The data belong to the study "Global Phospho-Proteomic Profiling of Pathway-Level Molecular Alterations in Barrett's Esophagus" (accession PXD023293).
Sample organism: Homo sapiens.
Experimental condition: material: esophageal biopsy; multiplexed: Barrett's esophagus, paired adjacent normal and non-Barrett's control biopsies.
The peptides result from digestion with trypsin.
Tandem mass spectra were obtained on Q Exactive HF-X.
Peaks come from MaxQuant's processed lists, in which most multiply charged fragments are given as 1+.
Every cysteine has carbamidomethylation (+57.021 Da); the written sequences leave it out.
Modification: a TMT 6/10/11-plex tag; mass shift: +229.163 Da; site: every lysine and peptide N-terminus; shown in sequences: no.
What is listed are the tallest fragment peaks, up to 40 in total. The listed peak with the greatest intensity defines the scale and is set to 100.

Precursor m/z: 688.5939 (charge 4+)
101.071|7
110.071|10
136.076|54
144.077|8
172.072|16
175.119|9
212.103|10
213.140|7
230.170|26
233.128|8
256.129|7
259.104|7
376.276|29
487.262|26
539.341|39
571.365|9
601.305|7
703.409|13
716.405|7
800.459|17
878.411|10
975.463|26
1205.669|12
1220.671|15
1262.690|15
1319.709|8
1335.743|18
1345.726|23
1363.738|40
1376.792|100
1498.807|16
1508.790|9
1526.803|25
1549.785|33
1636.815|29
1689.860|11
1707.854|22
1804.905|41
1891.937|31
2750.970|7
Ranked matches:
* FNKNNEGTYYSPNYNPQSR (99%)
Modifications: only the fixed ones
Chemical formula: C116[13C]8H181N31[15N]2O38
Theoretical neutral mass: 2750.3454 Da
Precursor mass error: +0.4 ppm
Intensity explained: 41%
Bond coverage: 10 of 18
Source protein: Ceruloplasmin (CP, P00450)
Organism: Homo sapiens
Measured neutral mass: 2750.346 Da
Order not shown by the fragments: F1-E6, N13-Y14, P16-S18
Assignments:
| m/z | ion |
|---|---|
| 101.071 | immonium Q |
| 136.076 | immonium Y |
| 175.119 | y1 |
| 230.170 | intact tag |
| 487.262 | y4 |
| 601.305 | y5 |
| 878.411 | y7 |
| 975.463 | y8 |
| 1205.669 | b6 |
| 1262.690 | b7 |
| 1335.743 | a8 |
| 1345.726 | b8-H2O |
| 1363.738 | b8 |
| 1498.807 | a9 |
| 1508.790 | b9-H2O |
| 1526.803 | b9 |
| 1689.860 | b10 |